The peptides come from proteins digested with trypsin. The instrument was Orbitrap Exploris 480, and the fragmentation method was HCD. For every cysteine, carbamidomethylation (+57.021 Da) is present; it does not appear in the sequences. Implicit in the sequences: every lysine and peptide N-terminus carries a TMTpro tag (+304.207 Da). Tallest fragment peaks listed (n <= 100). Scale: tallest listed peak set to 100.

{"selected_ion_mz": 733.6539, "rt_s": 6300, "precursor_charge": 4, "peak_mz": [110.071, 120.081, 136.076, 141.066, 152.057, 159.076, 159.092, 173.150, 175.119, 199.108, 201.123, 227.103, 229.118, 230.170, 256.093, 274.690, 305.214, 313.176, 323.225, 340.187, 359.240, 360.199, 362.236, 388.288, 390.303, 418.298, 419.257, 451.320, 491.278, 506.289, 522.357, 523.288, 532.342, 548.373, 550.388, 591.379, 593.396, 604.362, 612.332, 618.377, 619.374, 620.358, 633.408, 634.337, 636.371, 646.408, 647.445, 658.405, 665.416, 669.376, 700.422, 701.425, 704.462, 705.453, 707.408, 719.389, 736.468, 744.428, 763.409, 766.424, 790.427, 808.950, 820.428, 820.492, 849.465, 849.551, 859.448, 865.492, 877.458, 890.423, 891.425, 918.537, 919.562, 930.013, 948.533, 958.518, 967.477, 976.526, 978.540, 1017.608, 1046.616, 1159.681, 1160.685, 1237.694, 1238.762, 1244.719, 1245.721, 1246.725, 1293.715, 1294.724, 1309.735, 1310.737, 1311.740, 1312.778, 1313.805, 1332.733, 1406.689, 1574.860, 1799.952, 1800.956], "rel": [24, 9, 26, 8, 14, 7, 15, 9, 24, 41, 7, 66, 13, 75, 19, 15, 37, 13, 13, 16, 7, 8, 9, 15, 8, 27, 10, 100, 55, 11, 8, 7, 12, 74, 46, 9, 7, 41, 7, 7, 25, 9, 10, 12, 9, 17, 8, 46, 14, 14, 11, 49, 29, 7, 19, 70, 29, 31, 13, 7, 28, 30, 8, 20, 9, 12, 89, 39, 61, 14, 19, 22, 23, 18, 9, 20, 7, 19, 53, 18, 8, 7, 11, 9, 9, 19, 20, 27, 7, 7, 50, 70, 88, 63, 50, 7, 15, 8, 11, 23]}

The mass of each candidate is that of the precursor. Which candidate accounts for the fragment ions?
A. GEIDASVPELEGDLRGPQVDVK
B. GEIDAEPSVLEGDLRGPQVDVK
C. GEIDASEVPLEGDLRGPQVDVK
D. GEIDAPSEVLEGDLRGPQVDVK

Option A: GEIDASVPELEGDLRGPQVDVK. The b and y ion matches total 17 for A, 13 for B, 14 for C and 13 for D.

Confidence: high, 99%
Fragment assignments: 305.214 [tag ion], 340.187 [int. PEL], 362.236 [b1], 451.320 [y1], 491.278 [b2], 550.388 [y2], 604.362 [b3], 658.405 [y9^2], 665.416 [y3], 707.408 [y10-NH3^2], 719.389 [b4], 744.428 [y11^2], 790.427 [b5], 808.950 [y12^2], 849.465 [a6], 859.448 [b6-H2O], 865.492 [y13^2], 877.458 [b6], 930.013 [y14^2], 948.533 [a7], 958.518 [b7-H2O], 976.526 [b7], 978.540 [y15^2], 1046.616 [y7]
Likely interfering peptide: NSLLWVK/2 at m/z 734.46, with 506.289 [b2], 619.374 [b3], 736.468 [y3], 849.551 [y4], 918.537 [b5], 1017.608 [b6]